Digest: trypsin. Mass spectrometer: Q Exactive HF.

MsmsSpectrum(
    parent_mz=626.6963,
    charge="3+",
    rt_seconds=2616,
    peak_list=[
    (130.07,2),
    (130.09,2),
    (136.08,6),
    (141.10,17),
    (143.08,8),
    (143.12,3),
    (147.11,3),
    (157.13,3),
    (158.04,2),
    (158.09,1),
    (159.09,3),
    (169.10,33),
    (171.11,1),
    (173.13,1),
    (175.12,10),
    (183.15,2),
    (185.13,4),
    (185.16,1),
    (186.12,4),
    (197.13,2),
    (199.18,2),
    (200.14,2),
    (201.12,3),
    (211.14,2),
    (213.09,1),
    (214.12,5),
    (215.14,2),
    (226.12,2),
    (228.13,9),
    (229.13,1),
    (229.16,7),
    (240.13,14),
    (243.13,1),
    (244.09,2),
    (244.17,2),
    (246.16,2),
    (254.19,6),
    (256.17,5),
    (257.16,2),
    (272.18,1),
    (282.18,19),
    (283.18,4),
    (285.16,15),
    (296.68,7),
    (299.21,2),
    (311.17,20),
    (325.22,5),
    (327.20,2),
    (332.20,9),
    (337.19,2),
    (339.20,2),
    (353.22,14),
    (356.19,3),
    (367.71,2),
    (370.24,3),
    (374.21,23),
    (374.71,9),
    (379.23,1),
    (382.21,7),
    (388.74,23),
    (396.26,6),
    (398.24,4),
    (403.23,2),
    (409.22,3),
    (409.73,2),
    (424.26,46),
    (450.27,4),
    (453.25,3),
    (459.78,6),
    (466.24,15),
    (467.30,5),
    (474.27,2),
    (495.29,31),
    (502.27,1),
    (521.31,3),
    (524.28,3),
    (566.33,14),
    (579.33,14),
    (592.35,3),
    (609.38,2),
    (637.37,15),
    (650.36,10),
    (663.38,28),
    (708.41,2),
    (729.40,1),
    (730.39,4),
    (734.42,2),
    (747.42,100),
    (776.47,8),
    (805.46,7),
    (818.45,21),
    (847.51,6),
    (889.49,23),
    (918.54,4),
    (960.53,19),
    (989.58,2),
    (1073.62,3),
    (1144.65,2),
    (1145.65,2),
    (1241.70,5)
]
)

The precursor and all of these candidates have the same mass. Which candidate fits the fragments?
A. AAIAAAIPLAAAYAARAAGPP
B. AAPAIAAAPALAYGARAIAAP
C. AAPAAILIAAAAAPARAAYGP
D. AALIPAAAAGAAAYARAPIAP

B.

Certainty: firm
Identified fragments:
424.26: b5+
169.10: y2-H2O+
495.29: b6+
889.49: y9+
311.17: b4+
960.53: y10+
282.18: internal PAI
637.37: b8+
240.13: b3+
353.22: y4-H2O+
566.33: b7+
143.08: b2+
805.46: b10+
136.08: imm(Y)
396.26: a5+
256.17: internal AIA
467.30: a6+
214.12: internal AAA
1241.70: y13+
918.54: b11+
283.18: a4+
1073.62: y11+
734.42: b9+
327.20: internal AIAA
609.38: a8+
1145.65: y12+ isotope
989.58: b12+
1144.65: y12+